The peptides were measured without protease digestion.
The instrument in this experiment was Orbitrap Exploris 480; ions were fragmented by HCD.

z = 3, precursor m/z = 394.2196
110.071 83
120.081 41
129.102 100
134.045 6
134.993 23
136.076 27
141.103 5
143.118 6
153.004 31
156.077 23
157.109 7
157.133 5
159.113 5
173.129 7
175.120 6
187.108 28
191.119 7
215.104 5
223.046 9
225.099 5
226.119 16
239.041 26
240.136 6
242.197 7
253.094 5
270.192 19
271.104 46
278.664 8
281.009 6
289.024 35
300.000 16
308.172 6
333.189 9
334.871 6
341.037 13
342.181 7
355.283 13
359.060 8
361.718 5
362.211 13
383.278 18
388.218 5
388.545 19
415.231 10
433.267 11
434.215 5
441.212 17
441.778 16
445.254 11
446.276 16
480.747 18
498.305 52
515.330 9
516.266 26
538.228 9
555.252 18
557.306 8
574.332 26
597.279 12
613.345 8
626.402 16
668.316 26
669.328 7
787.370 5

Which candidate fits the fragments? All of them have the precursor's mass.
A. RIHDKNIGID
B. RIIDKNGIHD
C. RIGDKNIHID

B = RIIDKNGIHD. Compare the matched b and y ions: 2 for A, 9 for B and 2 for C.

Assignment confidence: 0.99
Annotation:
110.071: imm H
134.045: y1
242.197: a2
253.094: y2-18
270.192: b2
271.104: y2
308.172: GIH internal
342.181: y6^2+
355.283: a3
361.718: b6-18^2+
362.211: b6-17^2+
383.278: b3
388.218: p-18^3+
388.545: p-17^3+
441.212: y4
498.305: b4
538.228: y5-17
555.252: y5
626.402: b5